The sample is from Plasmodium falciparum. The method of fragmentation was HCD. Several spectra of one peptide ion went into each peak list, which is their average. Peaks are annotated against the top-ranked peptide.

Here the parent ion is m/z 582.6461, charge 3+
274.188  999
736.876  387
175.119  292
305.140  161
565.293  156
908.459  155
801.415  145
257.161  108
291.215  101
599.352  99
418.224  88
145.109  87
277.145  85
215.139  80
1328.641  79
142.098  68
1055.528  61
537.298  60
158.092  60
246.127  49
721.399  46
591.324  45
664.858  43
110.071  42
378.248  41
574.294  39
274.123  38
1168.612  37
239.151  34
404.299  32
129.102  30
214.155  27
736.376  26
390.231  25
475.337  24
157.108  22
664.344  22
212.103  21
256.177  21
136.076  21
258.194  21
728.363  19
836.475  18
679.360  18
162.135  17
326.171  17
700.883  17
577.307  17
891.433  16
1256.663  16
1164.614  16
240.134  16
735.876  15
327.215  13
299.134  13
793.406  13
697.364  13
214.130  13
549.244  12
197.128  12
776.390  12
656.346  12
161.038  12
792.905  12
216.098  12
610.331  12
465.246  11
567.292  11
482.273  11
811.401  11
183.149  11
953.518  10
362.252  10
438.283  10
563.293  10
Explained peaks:
ion	m/z
y1 +R	175.119
y2 +V	274.188
y5 +PLD	599.352
y10++	591.324
y11++ +F	664.858
y12++ +I	721.399
b1 +[iTRAQ4plex]-C[Carbamidomethyl]	305.140
b2 +I	418.224
b3 +F	565.293
b5 +PN	776.390
b8++ +SQR	574.294
b10++ +PL	679.360
b11++ +D	736.876
y1-H2O	157.108
y1-NH3	158.092
y2-H2O	256.177
y2-NH3	257.161
y8-NH3	953.518
y10-NH3	1164.614
y11-NH3++	656.346
b11-NH3++	728.363
a1	277.145
a2	390.231
a3	537.298
int. PN	212.103
int. SQ	216.098
int. PNS	299.134
int. PLD	326.171
int. RPLD	482.273
cleaved tag	145.109
Top candidate: [iTRAQ4plex]-C[Carbamidomethyl]IFPNSQRPLDVR - 0.99
Elemental formula: C73[13C]3H124N23[15N]O21S | Backbone bonds with an ion: 8 of 12